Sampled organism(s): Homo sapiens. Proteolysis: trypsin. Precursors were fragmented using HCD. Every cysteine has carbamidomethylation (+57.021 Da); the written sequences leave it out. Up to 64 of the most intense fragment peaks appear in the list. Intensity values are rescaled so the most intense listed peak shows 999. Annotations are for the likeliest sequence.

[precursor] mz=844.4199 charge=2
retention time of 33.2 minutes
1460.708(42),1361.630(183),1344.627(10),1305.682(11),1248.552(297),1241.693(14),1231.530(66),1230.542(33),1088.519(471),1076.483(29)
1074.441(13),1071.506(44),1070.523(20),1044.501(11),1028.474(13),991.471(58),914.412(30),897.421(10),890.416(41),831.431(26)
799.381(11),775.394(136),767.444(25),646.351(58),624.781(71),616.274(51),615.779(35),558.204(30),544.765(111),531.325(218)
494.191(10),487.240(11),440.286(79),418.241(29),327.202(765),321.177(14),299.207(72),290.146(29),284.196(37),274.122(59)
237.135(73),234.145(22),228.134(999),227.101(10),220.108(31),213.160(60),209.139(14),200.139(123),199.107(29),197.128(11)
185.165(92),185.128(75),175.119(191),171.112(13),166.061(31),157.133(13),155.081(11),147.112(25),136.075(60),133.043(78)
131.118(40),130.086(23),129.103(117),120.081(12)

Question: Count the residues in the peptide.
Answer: A total of 14 residues.

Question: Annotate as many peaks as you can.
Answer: y1 +R (175.119); y2 +D (290.146); y3 +K (418.241); y4 +L (531.325); y5 +D (646.351); y6 +E (775.394); y7 +D (890.416); y8 +T (991.471); y9 +P (1088.519); y9²⁺ (544.765); y10 +C (1248.552); y10²⁺ (624.781); y11 +I (1361.630); y12 +V (1460.708); b2 +(carb)-AI (228.134); b3 +V (327.202); b4 +I (440.286); y9-NH3 (1071.506); y10-H2O (1230.542); y10-NH3 (1231.530); y10-H2O²⁺ (615.779); a2 (200.139); a3 (299.207); int. PT-CO (171.112); int. IV-CO (185.165); int. PT (199.107); int. IV (213.160); int. IC (274.122); int. PTDED (558.204); imm(C(cam)) (133.043)

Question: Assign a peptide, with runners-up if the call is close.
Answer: (carb)-AIVICPTDEDLKDR
Probability: 0.99

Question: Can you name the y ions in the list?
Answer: y1, y2, y3, y4, y5, y6, y7, y8, y9, y10, y11 and y12.

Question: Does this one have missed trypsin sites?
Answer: 1, C-terminal to K12.

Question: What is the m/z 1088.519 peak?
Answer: What appears at m/z 1088.519 is y9, namely the last 9 residues (PTDEDLKDR), charge 1+.